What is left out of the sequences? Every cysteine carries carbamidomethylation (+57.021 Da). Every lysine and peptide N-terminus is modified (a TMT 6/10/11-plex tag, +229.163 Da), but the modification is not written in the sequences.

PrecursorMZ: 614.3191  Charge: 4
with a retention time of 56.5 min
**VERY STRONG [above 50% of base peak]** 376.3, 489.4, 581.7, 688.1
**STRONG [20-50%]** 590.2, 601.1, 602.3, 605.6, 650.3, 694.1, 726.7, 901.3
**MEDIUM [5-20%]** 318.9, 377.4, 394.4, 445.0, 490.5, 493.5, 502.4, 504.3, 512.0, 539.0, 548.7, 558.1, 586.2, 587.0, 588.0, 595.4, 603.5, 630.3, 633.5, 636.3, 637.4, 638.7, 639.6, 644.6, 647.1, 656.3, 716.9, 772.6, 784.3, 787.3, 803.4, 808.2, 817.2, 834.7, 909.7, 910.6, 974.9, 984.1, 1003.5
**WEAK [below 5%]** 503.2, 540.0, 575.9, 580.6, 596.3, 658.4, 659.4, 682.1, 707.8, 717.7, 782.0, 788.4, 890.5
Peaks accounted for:
  376.3 y_1+
  489.4 y_2+
  636.3 y_3+
  318.9 y_3++
  590.2 y_9++
  633.5 y_10++
  726.7 y_11++
  784.3 y_12++
  834.7 y_13++
  659.4 b_5+
  787.3 b_6+
  1003.5 b_8+
  595.4 b_9++
  638.7 b_10++
  716.9 b_12++
  817.2 b_14++
  772.6 b_13-H2O++
  377.4 y_1+ M+1
  490.5 y_2+ M+1
  637.4 y_3+ M+1
  788.4 b_6+ M+1
First choice: ESGVGQTDWSGVEAGEFLK
Chance of being right: 99%
Modifications: only the fixed ones
Elemental formula: C103[13C]8H170N24[15N]2O36
Precursor error: -0.3 ppm
Explained intensity: 41%
Bonds covered: 11 of 18
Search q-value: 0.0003
Source protein: 182 kDa tankyrase-1-binding protein (TNKS1BP1, Q9C0C2)
Location: 1252-1270
Order not shown by the fragments: E1-G5, G11-V12, E13-A14, G15-E16

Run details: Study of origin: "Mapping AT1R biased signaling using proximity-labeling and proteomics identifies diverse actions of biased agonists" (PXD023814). The biological source of the sample is Homo sapiens. Recorded for this sample: material: cells (streptavidin-enriched proximity-labeled proteins); genotype: doxycycline-inducible AT1R-APEX overexpression; extract: biotin-streptavidin enrichment; method: TMT multiplexed labeling, Orbitrap. The digest was prepared with trypsin. Precursor fragmentation: CID. Fragment m/z values are accurate only to about 0.5.